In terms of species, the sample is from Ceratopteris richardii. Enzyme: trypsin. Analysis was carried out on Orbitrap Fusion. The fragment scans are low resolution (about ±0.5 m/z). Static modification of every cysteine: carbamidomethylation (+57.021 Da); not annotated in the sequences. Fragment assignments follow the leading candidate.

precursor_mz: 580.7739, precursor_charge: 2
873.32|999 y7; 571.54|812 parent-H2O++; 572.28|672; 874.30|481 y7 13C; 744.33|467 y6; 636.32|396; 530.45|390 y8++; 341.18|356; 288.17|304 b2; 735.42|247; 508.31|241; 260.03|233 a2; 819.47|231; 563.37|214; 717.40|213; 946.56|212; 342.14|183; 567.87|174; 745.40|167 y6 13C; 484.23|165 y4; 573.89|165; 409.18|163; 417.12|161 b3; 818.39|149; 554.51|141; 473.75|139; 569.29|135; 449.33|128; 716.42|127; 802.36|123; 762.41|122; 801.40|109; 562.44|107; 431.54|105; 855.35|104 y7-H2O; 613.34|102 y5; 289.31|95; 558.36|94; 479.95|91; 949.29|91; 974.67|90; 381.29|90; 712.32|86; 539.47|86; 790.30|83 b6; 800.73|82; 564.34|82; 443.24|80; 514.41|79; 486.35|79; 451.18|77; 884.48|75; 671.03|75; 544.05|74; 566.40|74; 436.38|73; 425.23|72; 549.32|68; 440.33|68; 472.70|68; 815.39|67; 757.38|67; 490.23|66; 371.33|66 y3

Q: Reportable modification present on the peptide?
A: No modifications to list.

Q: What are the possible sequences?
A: TWEMELSHK
Assignment confidence: very high, 99%

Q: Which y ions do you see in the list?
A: y3, y4, y5, y6, y7 and y8.

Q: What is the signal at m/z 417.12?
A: m/z 417.12 is b3: the first 3 residues (TWE), charge 1+.

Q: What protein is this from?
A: Pathogen-related protein (KP509_34G072100, A0A8T2QMU5), residues 94 to 102 (shared; other genes: 2).